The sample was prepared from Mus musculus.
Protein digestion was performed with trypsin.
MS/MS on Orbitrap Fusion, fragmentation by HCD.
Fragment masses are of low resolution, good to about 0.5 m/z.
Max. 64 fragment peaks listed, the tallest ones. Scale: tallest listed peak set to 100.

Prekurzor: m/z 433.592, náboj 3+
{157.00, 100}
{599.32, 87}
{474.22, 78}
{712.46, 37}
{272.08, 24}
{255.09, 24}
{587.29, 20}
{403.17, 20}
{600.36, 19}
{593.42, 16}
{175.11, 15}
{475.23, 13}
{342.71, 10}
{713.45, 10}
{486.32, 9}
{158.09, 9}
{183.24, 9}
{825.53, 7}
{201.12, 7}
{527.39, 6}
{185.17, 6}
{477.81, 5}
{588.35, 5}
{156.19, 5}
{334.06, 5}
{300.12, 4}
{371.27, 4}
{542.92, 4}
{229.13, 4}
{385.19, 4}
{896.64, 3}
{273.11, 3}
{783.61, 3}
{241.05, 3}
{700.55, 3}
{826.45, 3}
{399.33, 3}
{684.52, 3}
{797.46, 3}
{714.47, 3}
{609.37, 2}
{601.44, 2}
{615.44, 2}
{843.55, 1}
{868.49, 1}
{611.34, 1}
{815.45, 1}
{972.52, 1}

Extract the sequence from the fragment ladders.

Neutral precursor mass: 1297.754 Da, from m/z 433.592 at charge 3+.

The y-ion series, read from the C-terminus, with a start of 19.018 (water plus a proton):
y1 175.11: +156.09 = R
y2 272.08: +96.97 = P
y3 403.17: +131.09 = M
y4 474.22: +71.05 = A
y5 587.29: +113.07 = L/I
y7 815.45: +228.16 = a gap that could be D + L/I, or E + V, or M + P, or N + N
Beyond the last y ion, up to the whole peptide (MH+): 483.31 = an unassigned stretch

Start at 1.007 (a proton) and follow the b series from the N-terminus:
b 371.27: +370.26 = an unassigned stretch
b 599.32: +228.05 = a gap that could be D + L/I, or E + V, or M + P, or N + N
b 712.46: +113.14 = L/I
b 825.53: +113.07 = L/I
b 896.64: +71.11 = A
Taking water and the last b ion from MH+ leaves 384.11 = an unassigned stretch

b 371.27 plus y 815.45 differs from the neutral mass plus two protons by 113.05 = L/I
b 599.32 plus y 815.45 differs from the neutral mass plus two protons by 115.00 = D

From these steps alone: {370.26}LDLLAMPR. L is written for L/I.

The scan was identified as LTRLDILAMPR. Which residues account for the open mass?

- LTR: calculated 370.233, observed 370.26
Whole peptide: calculated 1297.754 Da, measured 1297.754.

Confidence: confident
Assigned peaks: {"157.00": "y1-H2O", "175.11": "y1", "255.09": "y2-NH3", "272.08": "y2", "300.12": "b5++", "371.27": "b3", "385.19": "y3-H2O", "399.33": "y7-H2O++", "403.17": "y3", "474.22": "y4", "475.23": "y4 iso1", "542.92": "y9++", "587.29": "y5", "588.35": "y5 iso1", "593.42": "y10++", "599.32": "b5", "600.36": "b5 iso1", "712.46": "b6", "713.45": "b6 iso1", "815.45": "y7", "825.53": "b7", "826.45": "b7 iso1", "896.64": "b8"}